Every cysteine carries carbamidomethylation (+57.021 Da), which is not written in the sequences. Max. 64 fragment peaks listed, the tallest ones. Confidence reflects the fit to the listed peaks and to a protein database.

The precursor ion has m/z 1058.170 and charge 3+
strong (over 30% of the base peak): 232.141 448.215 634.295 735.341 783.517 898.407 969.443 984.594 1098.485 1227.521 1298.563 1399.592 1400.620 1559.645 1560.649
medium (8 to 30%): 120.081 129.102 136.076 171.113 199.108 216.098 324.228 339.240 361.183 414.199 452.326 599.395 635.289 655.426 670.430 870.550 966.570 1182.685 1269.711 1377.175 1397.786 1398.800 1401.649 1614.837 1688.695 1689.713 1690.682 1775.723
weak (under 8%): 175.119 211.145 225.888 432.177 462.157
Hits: {"KPIIFALSNPTSQSECTAEEAYTWSEGR": "99%"}
Formula: C138H210N36O48S
Matched intensity: 86%
Cleavages seen: 23 of 27
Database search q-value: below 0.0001
Protein: Malic enzyme (A0A3Q7FX22)
Protein's organism: Solanum lycopersicum
Fragment ions:
735.341,y6
969.443,y8
898.407,y7
1227.521,y10
1098.485,y9
448.215,y4
1298.563,y11
984.594,b9
634.295,y5
1560.649,y13 isotope
783.517,b7
232.141,y2
1559.645,y13
1182.685,b11
670.430,b6
1775.723,y15
452.326,b4
966.570,b9-H2O
1398.800,b13 isotope
870.550,b8
1397.786,b13
1688.695,y14
1269.711,b12
414.199,int(PTSQ)
324.228,int(PII)
599.395,b5
136.076,imm(Y)
339.240,b3
120.081,imm(F)
199.108,int(PT)
216.098,y4-NH3^2
361.183,y3
171.113,int(PT-CO)
211.145,int(PI)
175.119,y1

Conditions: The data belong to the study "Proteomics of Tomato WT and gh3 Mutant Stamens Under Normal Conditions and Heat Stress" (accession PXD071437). Species: Solanum lycopersicum. Sample details: strain: Micro-Tom; material: stamens from 10 mm floral buds. Protease: trypsin. Instrument | Q Exactive.